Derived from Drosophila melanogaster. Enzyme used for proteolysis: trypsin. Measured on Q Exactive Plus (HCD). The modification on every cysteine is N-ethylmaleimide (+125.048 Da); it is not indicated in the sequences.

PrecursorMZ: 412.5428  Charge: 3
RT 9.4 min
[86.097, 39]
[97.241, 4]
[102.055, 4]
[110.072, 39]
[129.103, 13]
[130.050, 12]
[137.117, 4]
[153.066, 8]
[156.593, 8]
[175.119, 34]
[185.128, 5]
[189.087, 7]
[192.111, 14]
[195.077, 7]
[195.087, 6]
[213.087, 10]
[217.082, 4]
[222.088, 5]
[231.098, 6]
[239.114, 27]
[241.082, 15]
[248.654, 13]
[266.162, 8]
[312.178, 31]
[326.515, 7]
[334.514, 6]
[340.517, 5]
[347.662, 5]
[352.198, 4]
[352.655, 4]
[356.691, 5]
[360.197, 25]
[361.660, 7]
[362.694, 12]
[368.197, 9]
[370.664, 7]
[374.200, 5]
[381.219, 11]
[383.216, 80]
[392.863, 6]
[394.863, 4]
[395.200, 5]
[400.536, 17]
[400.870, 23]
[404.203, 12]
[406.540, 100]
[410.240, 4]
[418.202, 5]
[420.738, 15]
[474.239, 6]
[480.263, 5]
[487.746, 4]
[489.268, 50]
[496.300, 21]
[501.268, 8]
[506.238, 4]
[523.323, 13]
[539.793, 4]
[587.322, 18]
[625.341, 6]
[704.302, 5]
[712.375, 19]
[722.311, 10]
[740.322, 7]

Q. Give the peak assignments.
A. 175.119 -> y1; 312.178 -> y2; 156.593 -> y2^2; 383.216 -> y3; 192.111 -> y3^2; 496.300 -> y4; 248.654 -> y4^2; 625.341 -> y5; 712.375 -> y6; 356.691 -> y6^2; 420.738 -> y7^2; 489.268 -> y8^2; 326.515 -> y8^3; 539.793 -> y9^2; 360.197 -> y9^3; 740.322 -> b6; 370.664 -> b6^2; 480.263 -> y8-H2O^2; 241.082 -> b2-H2O; 506.238 -> b4-H2O; 722.311 -> b6-H2O; 361.660 -> b6-H2O^2; 418.202 -> b7-H2O^2; 130.050 -> a1; 231.098 -> a2; 406.540 -> parent-H2O^3; 185.128 -> internal IA; 189.087 -> internal SE-CO; 217.082 -> internal SE; 239.114 -> internal TH; 266.162 -> internal HK; 86.097 -> immonium L/I; 102.055 -> immonium E; 110.072 -> immonium H

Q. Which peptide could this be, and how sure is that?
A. [Acetyl]-DTHKSEIAHR, 0.85; another sequence or form, 0.15